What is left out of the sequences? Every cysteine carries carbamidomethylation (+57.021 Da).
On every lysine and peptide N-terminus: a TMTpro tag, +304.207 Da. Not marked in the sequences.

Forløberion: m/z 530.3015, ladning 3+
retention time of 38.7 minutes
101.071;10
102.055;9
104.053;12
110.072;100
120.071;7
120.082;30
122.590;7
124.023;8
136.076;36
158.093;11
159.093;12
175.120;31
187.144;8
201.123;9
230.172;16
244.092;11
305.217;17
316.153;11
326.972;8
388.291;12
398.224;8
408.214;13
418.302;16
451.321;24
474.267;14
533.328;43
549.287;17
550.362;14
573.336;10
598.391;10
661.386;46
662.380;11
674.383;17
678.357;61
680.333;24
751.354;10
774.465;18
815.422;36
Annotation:
| m/z | ion |
|---|---|
| 175.120 | y1+ +R |
| 678.357 | y5+ |
| 815.422 | y6+ +H |
| 408.214 | y6++ |
| 418.302 | b1+ +L |
| 533.328 | b2+ +D |
| 661.386 | b3+ +Q |
| 774.465 | b4+ +I |
| 158.093 | y1-NH3+ |
| 244.092 | int DQ |
| 101.071 | imm. Q |
| 102.055 | imm. E |
| 110.072 | imm. H |
| 120.082 | imm. F |
| 305.217 | tag ion |
Interpretation: LDQIHFINER
Match confidence: high
Mods: only the fixed ones
Formula: C65[13C]7H114N18[15N]2O20
Calculated monoisotopic mass: 1587.8694 Da
Mass error: +8.4 ppm
Intensity explained: 60%
Bonds covered: 6 of 9
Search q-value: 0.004
Protein: E1A-binding protein p400 (Ep400, Q8CHI8)
Position in protein: 1668-1677
Measured neutral mass: 1587.883 Da

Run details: The specimen is from Mus musculus. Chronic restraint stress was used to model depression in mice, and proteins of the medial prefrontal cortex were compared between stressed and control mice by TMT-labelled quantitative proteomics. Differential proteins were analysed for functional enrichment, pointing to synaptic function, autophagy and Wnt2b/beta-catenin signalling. Recorded for this sample: material: medial prefrontal cortex. Proteolytic enzyme: trypsin. Data acquired on Orbitrap Fusion Lumos.